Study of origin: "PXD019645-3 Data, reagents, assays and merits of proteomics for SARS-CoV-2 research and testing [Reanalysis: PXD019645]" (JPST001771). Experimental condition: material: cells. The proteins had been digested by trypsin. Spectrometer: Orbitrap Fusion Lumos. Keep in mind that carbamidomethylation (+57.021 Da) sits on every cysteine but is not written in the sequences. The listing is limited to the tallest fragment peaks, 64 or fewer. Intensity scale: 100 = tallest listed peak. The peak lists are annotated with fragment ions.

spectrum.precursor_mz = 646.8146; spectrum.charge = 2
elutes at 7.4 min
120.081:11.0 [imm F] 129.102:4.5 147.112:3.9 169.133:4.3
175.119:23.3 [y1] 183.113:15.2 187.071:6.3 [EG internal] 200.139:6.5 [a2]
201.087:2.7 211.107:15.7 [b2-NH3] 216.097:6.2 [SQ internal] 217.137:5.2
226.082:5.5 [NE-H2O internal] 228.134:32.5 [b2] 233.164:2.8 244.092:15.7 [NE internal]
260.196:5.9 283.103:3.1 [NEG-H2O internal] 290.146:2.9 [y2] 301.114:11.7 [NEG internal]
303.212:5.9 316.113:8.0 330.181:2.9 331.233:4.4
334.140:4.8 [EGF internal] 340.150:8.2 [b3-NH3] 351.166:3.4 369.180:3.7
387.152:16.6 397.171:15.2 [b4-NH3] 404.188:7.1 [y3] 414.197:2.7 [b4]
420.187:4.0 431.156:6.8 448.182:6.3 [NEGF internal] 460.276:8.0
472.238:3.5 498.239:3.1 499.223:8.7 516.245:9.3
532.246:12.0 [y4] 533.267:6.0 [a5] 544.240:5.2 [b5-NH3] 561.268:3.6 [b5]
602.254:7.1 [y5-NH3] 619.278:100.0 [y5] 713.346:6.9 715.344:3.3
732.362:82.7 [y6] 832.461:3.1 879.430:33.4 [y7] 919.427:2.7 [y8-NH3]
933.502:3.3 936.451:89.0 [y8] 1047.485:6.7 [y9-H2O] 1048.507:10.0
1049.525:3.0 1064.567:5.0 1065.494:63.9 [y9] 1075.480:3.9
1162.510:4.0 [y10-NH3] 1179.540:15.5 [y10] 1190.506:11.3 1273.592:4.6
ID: LNEGFISQNDR
How sure: 0.99
Also possible: -
Formula: C54H85N17O20
Calculated monoisotopic mass: 1291.6157 Da
Mass error: -0.8 ppm
Share of listed intensity explained: 77%
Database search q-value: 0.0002